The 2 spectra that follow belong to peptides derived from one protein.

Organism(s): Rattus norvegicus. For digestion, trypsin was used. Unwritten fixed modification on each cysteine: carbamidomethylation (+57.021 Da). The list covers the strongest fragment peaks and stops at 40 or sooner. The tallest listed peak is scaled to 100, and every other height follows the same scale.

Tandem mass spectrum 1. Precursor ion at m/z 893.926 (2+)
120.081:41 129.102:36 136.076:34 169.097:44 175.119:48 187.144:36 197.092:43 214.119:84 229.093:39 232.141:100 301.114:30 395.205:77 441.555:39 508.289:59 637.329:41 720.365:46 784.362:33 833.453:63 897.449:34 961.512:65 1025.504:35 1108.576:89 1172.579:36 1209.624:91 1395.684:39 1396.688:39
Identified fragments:
| m/z | ion |
|---|---|
| 120.081 | imm. F |
| 136.076 | imm. Y |
| 175.119 | y1 |
| 197.092 | b2-NH3 |
| 214.119 | b2 |
| 229.093 | int NN |
| 232.141 | y2 |
| 301.114 | int NGE |
| 395.205 | y3 |
| 508.289 | y4 |
| 637.329 | y5 |
| 720.365 | y6-CH4SO |
| 784.362 | y6 |
| 833.453 | y7-CH4SO |
| 897.449 | y7 |
| 961.512 | y8-CH4SO |
| 1025.504 | y8 |
| 1108.576 | y9-CH4SO |
| 1172.579 | y9 |
| 1209.624 | y10-CH4SO |
| 1395.684 | y12-CH4SO |
| 1396.688 | y12-CH4SO isotope |
Peptide: VNNGETFQLM[Oxidation]ELYGR, 0.99

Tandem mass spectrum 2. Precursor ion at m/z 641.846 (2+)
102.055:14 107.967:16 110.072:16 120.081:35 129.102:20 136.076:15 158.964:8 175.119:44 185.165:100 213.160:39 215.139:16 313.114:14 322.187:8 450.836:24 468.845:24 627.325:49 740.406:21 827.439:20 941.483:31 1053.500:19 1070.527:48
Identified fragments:
| m/z | ion |
|---|---|
| 102.055 | imm. E |
| 120.081 | imm. F |
| 175.119 | y1 |
| 185.165 | a2 |
| 213.160 | b2 |
| 322.187 | y2 |
| 627.325 | y5 |
| 740.406 | y6 |
| 827.439 | y7 |
| 941.483 | y8 |
| 1053.500 | y9-NH3 |
| 1070.527 | y9 |
Peptide: VLENSLGFTFR, 0.99

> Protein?
Alpha-2u globulin (Obp3, Q63213).

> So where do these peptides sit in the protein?
VLENSLGFTFR (66-76), VNNGETFQLMELYGR (127-141).

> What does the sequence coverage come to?
Sequence coverage is 14% (26 of 181 residues).